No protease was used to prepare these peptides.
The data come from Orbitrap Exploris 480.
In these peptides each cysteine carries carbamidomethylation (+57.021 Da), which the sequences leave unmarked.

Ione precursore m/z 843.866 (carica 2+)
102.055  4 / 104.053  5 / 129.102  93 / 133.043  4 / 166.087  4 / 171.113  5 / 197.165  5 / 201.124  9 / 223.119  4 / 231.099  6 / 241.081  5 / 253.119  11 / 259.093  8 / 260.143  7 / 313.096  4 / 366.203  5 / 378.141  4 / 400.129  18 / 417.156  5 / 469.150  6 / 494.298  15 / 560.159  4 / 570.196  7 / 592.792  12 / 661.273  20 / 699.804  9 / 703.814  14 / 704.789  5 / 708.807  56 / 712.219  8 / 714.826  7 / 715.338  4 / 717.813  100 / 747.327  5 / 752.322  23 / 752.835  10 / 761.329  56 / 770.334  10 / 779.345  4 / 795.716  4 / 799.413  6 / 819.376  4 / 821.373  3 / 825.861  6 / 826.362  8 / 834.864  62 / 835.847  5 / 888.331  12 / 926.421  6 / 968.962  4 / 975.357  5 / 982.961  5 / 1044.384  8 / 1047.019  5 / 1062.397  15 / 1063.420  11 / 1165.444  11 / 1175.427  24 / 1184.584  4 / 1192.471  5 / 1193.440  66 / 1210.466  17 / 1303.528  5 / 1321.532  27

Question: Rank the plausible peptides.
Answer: EEEDNRDSSMKLSF - near certain, 99%

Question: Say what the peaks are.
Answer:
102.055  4 [a1] / 104.053  5 [immonium M] / 129.102  93 [unknown] / 133.043  4 [unknown] / 166.087  4 [y1] / 171.113  5 [unknown] / 197.165  5 [unknown] / 201.124  9 [int. LS] / 223.119  4 [unknown] / 231.099  6 [a2] / 241.081  5 [b2-H2O] / 253.119  11 [y2] / 259.093  8 [b2] / 260.143  7 [int. MK] / 313.096  4 [unknown] / 366.203  5 [y3] / 378.141  4 [unknown] / 400.129  18 [unknown] / 417.156  5 [unknown] / 469.150  6 [unknown] / 494.298  15 [y4] / 560.159  4 [unknown] / 570.196  7 [unknown] / 592.792  12 [y10++] / 661.273  20 [b11++] / 699.804  9 [unknown] / 703.814  14 [unknown] / 704.789  5 [unknown] / 708.807  56 [b12-H2O++] / 712.219  8 [unknown] / 714.826  7 [y12++] / 715.338  4 [unknown] / 717.813  100 [b12++] / 747.327  5 [unknown] / 752.322  23 [b13-H2O++] / 752.835  10 [unknown] / 761.329  56 [b13++] / 770.334  10 [y13-H2O++] / 779.345  4 [y13++] / 795.716  4 [unknown] / 799.413  6 [unknown] / 819.376  4 [unknown] / 821.373  3 [unknown] / 825.861  6 [unknown] / 826.362  8 [unknown] / 834.864  62 [p-H2O++] / 835.847  5 [unknown] / 888.331  12 [b7] / 926.421  6 [unknown] / 968.962  4 [unknown] / 975.357  5 [b8] / 982.961  5 [unknown] / 1044.384  8 [b9-H2O] / 1047.019  5 [unknown] / 1062.397  15 [b9] / 1063.420  11 [unknown] / 1165.444  11 [a10] / 1175.427  24 [b10-H2O] / 1184.584  4 [y10] / 1192.471  5 [unknown] / 1193.440  66 [b10] / 1210.466  17 [unknown] / 1303.528  5 [b11-H2O] / 1321.532  27 [b11]

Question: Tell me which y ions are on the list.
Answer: y1, y2, y3, y4, y10, y12 and y13.

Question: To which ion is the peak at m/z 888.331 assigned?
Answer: The peak at m/z 888.331 is b7: the first 7 residues (EEEDNRD), charge 1+.

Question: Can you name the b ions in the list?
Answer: b2, b7, b8, b9, b10, b11, b12 and b13.

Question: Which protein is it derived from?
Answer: Chromogranin-A (CHGA, P10645), residues 363 to 376.